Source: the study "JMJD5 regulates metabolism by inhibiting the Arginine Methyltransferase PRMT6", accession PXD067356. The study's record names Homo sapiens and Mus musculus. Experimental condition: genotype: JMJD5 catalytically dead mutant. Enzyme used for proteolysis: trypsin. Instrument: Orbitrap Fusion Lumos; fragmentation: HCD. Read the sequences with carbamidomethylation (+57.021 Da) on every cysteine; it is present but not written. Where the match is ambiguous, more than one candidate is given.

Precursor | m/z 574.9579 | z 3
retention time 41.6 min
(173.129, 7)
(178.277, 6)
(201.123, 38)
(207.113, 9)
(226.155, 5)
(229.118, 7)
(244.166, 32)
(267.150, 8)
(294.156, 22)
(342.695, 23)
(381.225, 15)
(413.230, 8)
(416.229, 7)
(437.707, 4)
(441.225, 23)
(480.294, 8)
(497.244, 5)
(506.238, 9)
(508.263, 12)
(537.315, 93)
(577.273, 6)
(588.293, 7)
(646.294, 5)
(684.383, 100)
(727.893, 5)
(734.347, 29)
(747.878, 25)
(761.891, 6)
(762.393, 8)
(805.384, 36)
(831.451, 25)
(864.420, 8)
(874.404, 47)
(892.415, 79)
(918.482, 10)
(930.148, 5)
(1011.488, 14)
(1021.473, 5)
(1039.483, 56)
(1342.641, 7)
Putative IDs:
  DLSRFDASFFGVHPK - 0.99
PTMs: none | Calculated mass: 1721.8526 Da | Matched intensity: 88% | Bonds covered: 9 of 14 | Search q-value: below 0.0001 | Organism: Homo sapiens | Measured neutral mass: 1721.852 Da | Stretches of unproven order: D1-L2, S3-D6, P14-K15
Marked peaks:
m/z 201.123: a2+
m/z 226.155: y2-H2O+
m/z 229.118: b2+
m/z 244.166: y2+
m/z 294.156: internal GVH
m/z 342.695: y6++
m/z 381.225: y3+
m/z 416.229: y7++
m/z 437.707: b8-H2O++
m/z 441.225: internal FGVH
m/z 480.294: y4+
m/z 506.238: internal SRFD
m/z 537.315: y5+
m/z 684.383: y6+
m/z 734.347: b6+
m/z 747.878: y13++
m/z 805.384: b7+
m/z 831.451: y7+
m/z 864.420: a8+
m/z 874.404: b8-H2O+
m/z 892.415: b8+
m/z 918.482: y8+
m/z 1011.488: a9+
m/z 1021.473: b9-H2O+
m/z 1039.483: b9+
m/z 1342.641: b12+